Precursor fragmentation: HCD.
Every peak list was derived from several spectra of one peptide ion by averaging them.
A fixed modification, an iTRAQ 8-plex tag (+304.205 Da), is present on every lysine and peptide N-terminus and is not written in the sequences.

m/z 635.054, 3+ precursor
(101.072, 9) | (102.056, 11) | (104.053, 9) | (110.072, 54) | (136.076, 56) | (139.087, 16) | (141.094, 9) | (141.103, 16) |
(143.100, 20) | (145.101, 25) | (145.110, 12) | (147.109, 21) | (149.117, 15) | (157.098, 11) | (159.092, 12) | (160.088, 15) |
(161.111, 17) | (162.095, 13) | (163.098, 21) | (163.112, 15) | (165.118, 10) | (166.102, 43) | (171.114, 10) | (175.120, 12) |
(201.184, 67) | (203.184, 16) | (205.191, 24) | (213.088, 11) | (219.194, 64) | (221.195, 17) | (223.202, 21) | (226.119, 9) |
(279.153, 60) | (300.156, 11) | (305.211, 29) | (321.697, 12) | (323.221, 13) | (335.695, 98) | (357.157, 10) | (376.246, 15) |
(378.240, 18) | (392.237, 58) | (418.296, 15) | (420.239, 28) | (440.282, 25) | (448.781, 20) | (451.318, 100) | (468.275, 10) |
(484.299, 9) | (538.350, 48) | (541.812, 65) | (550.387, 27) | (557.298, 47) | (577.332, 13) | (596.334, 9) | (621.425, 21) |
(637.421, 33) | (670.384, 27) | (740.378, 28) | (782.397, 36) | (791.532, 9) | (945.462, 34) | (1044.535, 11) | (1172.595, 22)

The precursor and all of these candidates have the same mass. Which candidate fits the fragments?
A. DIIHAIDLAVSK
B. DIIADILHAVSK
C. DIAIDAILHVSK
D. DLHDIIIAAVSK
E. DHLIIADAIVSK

Option: E; peptide: DHLIIADAIVSK. Tally of matched b and y ions: 7 for A, 4 for B, 4 for C, 6 for D and 13 for E.

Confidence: 0.99
Annotated peaks: [(110.072, "Imm-H"), (279.153, "b2++"), (300.156, "int. IAD"), (305.211, "cleaved tag"), (335.695, "b3++"), (392.237, "b4++"), (420.239, "b1"), (448.781, "b5++"), (451.318, "y1"), (484.299, "b6++"), (538.350, "y2"), (541.812, "b7++"), (557.298, "b2"), (577.332, "b8++"), (637.421, "y3"), (670.384, "b3")]